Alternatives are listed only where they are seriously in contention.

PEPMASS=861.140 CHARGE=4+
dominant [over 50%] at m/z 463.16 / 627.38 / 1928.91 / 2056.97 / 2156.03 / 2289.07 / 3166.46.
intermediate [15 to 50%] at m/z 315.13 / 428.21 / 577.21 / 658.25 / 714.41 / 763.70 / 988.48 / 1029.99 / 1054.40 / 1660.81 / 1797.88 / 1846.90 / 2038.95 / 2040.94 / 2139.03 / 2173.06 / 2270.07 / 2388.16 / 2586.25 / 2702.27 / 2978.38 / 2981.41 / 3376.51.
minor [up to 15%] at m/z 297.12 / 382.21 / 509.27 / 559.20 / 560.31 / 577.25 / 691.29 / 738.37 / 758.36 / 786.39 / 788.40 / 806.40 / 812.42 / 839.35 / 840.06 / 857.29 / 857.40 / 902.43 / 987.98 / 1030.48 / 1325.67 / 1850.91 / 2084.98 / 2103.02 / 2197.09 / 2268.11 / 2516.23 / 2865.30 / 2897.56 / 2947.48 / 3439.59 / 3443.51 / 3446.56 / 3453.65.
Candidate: M[Oxidation]EWNYDAQVN[Deamidated]AQQWADKC[Carbamidomethyl]TFSHSPIELR
Assignment confidence: 0.55
Lower-ranked matches: M[Oxidation]EWNYDAQVNAQQWADKC[Carbamidomethyl]TFSHSPIELR as its M+1 isotope - 0.15; M[Oxidation]EWNYDAQVNAQ[Deamidated]QWADKC[Carbamidomethyl]TFSHSPIELR - 0.10; M[Oxidation]EWNYDAQVNAQQ[Deamidated]WADKC[Carbamidomethyl]TFSHSPIELR - 0.05; something unlisted - 0.15
Annotation under the best match: {"internal-DAQ": 315.13, "b3": 463.16, "b4-18": 559.20, "b4": 577.21, "y5": 627.38, "y6": 714.41, "y19^3+": 763.70, "y13-18^2+": 786.39, "y16^2+": 987.98, "b8": 1054.40, "y14": 1660.81, "y15": 1846.90, "y17-18": 2084.98, "y17": 2103.02, "y18-18": 2156.03, "y19": 2289.07, "y20": 2388.16, "y21": 2516.23, "y23": 2702.27, "y24": 2865.30}

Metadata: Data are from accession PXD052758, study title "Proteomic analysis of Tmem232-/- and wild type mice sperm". Organism of origin: Mus musculus. Sample conditions: material: sperm from caudal epididymis; time: 8 weeks old; multiplexed genotypes: Tmem232 knockout and wild type. For digestion, trypsin was used. The mass spectrometer was timsTOF Pro. Fragment m/z values are singly charged equivalents where a charge could be assigned, and as recorded otherwise.